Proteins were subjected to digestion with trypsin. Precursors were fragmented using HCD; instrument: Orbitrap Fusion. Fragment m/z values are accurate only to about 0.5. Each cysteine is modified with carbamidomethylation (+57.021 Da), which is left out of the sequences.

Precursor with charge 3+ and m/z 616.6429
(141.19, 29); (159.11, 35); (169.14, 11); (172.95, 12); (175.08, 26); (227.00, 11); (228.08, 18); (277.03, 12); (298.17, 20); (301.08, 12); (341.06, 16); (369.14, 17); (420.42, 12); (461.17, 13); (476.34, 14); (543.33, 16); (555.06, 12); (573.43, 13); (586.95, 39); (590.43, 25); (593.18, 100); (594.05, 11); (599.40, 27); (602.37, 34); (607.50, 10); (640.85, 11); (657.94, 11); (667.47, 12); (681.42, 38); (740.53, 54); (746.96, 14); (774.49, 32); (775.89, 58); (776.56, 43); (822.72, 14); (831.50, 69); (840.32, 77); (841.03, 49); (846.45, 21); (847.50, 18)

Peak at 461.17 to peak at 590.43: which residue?
The step is 129.26; glutamate (E) has residue mass 129.04 and matches it.

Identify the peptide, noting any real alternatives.
APEAFEADLDKAEASKR
Confidence: near certain

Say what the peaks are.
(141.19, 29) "a2"; (159.11, 35) "?"; (169.14, 11) "b2"; (172.95, 12) "?"; (175.08, 26) "y1"; (227.00, 11) "?"; (228.08, 18) "?"; (277.03, 12) "?"; (298.17, 20) "b3"; (301.08, 12) "?"; (341.06, 16) "?"; (369.14, 17) "b4"; (420.42, 12) "?"; (461.17, 13) "y4"; (476.34, 14) "?"; (543.33, 16) "?"; (555.06, 12) "?"; (573.43, 13) "?"; (586.95, 39) "?"; (590.43, 25) "y5"; (593.18, 100) "y16^3"; (594.05, 11) "?"; (599.40, 27) "?"; (602.37, 34) "y11^2"; (607.50, 10) "?"; (640.85, 11) "?"; (657.94, 11) "?"; (667.47, 12) "?"; (681.42, 38) "?"; (740.53, 54) "y13^2"; (746.96, 14) "?"; (774.49, 32) "?"; (775.89, 58) "y14^2"; (776.56, 43) "?"; (822.72, 14) "?"; (831.50, 69) "b8"; (840.32, 77) "y15^2"; (841.03, 49) "?"; (846.45, 21) "?"; (847.50, 18) "?"

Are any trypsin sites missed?
Missed sites: 2, after K11 and K16.

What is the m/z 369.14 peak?
m/z 369.14 is assigned as b4, that is, the first 4 residues (APEA), charge 1+.

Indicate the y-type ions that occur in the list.
y1, y4, y5, y11, y13, y14, y15 and y16.

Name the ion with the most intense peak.
The ion y16^3 gives the peak at m/z 593.18; it corresponds to the last 16 residues (PEAFEADLDKAEASKR), charge 3+.